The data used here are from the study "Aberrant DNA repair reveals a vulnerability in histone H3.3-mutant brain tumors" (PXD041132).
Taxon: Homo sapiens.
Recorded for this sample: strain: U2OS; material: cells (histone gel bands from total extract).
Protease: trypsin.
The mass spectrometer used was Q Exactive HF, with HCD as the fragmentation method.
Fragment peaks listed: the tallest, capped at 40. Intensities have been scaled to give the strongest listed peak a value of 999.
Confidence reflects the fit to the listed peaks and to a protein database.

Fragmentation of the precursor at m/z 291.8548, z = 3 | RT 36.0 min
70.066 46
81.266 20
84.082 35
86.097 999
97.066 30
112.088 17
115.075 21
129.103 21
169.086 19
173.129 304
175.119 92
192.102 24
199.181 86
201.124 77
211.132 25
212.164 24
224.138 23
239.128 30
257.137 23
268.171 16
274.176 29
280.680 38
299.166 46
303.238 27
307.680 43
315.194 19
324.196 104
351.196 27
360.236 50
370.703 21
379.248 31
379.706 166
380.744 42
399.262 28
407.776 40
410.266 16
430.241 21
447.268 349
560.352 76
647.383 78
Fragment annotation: imm(L/I) (86.097) | y4 (447.268) | int. LS-CO (173.129) | y6++ (324.196) | y1 (175.119) | a2 (199.181) | y6 (647.383) | int. LS (201.124) | y5 (560.352) | y3 (360.236) | y5++ (280.680) | imm(K-NH3) (84.082) | y4++ (224.138) | y4-NH3 (430.241) | y6-H2O++ (315.194) | imm(R-NH3) (112.088)
Proposed peptide: LLSISGKR
Reliability: almost certain, 99%
Modifications: none
Chemical formula: C38H72N12O11
Precursor mass error: -2.0 ppm
Matched intensity: 74%
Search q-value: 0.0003
From protein: Nucleophosmin (NPM1, P06748)
Protein's organism: Homo sapiens
Measured neutral mass: 872.543 Da